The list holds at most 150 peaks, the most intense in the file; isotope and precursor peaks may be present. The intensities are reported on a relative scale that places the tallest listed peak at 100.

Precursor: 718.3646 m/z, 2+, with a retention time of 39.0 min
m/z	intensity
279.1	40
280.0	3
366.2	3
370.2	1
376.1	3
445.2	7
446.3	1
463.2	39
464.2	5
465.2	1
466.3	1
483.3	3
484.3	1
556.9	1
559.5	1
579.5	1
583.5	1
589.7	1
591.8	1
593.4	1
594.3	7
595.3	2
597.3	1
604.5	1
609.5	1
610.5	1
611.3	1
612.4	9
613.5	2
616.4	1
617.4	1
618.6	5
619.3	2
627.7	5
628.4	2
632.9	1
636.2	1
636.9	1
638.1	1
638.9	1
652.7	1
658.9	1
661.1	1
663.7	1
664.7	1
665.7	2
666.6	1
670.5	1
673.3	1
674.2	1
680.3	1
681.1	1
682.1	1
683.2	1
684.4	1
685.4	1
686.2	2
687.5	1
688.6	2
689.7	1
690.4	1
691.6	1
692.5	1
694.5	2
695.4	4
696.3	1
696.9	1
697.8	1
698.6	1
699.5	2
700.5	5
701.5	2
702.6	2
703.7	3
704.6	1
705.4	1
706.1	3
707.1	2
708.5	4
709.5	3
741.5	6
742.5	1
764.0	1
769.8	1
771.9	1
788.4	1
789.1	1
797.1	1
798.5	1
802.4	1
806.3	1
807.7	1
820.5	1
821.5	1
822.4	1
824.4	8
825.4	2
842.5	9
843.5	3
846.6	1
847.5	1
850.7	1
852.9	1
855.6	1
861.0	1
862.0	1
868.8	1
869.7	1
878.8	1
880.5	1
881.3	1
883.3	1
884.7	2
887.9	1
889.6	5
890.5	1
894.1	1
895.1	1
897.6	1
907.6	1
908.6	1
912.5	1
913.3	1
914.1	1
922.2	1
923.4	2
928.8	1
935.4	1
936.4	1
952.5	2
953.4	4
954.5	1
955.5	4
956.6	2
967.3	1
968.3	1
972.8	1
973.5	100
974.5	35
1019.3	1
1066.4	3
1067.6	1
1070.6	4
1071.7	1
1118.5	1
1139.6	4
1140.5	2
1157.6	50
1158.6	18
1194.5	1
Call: KLQLEETMPSPY (99%)
Molecular formula: C64H102N14O21S; Error: +5.7 ppm; Explained intensity: 71%; Bond coverage: 8 of 11; From protein: DNA topoisomerase 2-beta (TOP2B, Q02880); Species: Homo sapiens; Measured neutral mass: 1434.715 Da; Order not shown by the fragments: K1-Q3, P11-Y12
Assigned peaks: 279.1 [y2], 366.2 [y3], 445.2 [y4-H2O], 446.3 [y4-H2O M+1], 463.2 [y4], 464.2 [y4 M+1], 483.3 [b4], 484.3 [b4 M+1], 612.4 [b5], 613.5 [b5 M+1], 695.4 [y6], 696.3 [y6 M+1], 741.5 [b6], 742.5 [b6 M+1], 824.4 [y7], 842.5 [b7], 843.5 [b7 M+1], 953.4 [y8], 954.5 [y8 M+1], 955.5 [b8-H2O], 956.6 [b8-H2O M+1], 973.5 [b8], 974.5 [b8 M+1], 1066.4 [y9], 1067.6 [y9 M+1], 1070.6 [b9], 1071.7 [b9 M+1], 1139.6 [b10-H2O], 1157.6 [b10], 1158.6 [b10 M+1]

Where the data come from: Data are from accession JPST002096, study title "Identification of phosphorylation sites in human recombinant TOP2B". Source organism: Homo sapiens. Experimental condition: strain: HEK293 (protein source); material: recombinant deubiquitinated TOP2B protein, gel band; treatment: none (ERK storage buffer); method: nano C18 LC-MS/MS, LTQ-Orbitrap Velos Pro, CID top-10. Digestion: trypsin. Peptides were fragmented with CID. Fragment m/z values are accurate only to about 0.5.